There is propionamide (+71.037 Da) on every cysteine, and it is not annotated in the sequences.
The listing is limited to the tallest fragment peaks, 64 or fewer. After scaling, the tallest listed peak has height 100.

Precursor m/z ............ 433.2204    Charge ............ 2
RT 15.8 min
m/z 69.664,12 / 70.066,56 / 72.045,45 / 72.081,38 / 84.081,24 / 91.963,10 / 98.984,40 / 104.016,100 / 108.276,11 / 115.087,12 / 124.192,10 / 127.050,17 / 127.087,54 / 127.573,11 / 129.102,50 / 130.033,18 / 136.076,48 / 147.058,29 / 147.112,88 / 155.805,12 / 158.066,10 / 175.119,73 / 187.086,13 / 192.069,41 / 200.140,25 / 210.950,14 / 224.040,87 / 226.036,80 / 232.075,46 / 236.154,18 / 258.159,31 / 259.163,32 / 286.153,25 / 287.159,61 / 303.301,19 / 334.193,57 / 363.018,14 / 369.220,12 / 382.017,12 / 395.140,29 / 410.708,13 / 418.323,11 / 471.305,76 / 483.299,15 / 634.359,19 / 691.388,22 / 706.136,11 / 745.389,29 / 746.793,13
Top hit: CGYPAKR
How sure: strong
Modifications: only the fixed ones; Molecular formula: C37H60N12O10S; Precursor mass error: -1.6 ppm; Intensity explained: 28%; Protein match: Large ribosomal subunit protein eL37 (Rpl37, Q9D823); Protein's organism: Mus musculus; Measured neutral mass: 864.426 Da; Order not fixed by the main ion series: P4-K6
Ions assigned:
  70.066 imm P
  84.081 imm K-NH3
  136.076 imm Y
  147.058 a1
  175.119 y1
  232.075 b2
  236.154 y4++
  395.140 b3
  471.305 y4
  634.359 y5
  691.388 y6

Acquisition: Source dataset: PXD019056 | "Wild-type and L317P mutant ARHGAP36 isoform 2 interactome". Sample organism: Mus musculus. Experimental condition: strain: NIH-3T3; material: fibroblast cells; treatment: retroviral transduction of ARHGAP36-LAP; time: 24 hours after transduction; medium: DMEM with 10% calf serum; extract: LAP tandem affinity purification (anti-GFP and S-protein beads), on-bead digest. Protease used: trypsin.